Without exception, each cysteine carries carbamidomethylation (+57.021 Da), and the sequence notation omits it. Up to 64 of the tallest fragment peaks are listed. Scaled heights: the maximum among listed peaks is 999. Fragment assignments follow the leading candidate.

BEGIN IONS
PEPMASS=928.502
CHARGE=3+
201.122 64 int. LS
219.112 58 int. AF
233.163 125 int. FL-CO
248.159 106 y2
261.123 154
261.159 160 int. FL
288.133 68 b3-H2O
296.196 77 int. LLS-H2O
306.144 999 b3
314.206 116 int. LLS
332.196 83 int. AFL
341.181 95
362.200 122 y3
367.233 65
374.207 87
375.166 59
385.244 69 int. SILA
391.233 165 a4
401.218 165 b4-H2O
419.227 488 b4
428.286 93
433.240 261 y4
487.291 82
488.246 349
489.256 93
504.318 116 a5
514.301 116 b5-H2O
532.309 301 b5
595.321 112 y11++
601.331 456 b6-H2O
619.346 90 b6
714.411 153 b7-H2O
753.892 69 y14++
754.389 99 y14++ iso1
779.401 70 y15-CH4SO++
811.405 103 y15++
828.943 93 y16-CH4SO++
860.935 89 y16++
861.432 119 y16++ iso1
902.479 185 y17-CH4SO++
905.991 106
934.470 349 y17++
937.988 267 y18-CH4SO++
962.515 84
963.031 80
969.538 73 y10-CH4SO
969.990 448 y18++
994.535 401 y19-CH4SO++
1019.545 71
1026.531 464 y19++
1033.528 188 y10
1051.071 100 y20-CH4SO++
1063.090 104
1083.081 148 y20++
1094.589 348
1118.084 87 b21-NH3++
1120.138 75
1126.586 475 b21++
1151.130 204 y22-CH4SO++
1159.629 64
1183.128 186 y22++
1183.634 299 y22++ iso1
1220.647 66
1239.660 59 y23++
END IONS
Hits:
1. SAFLLSILAFVDM[Oxidation]VARPSM[Oxidation]GLVANTK, probability 99%
Elemental formula: C125H207N31O36S2
Theoretical neutral mass: 2782.4761 Da
Matched intensity: 81%
Protein match: Monocarboxylate transporter 1 (SLC16A1, P53985)
Residues: 298-323
Order not shown by the fragments: S1-F3, M13-A15, P17-L21, T25-K26

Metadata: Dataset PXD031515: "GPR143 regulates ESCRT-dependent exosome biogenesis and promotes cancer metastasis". Sampled organism(s): Homo sapiens. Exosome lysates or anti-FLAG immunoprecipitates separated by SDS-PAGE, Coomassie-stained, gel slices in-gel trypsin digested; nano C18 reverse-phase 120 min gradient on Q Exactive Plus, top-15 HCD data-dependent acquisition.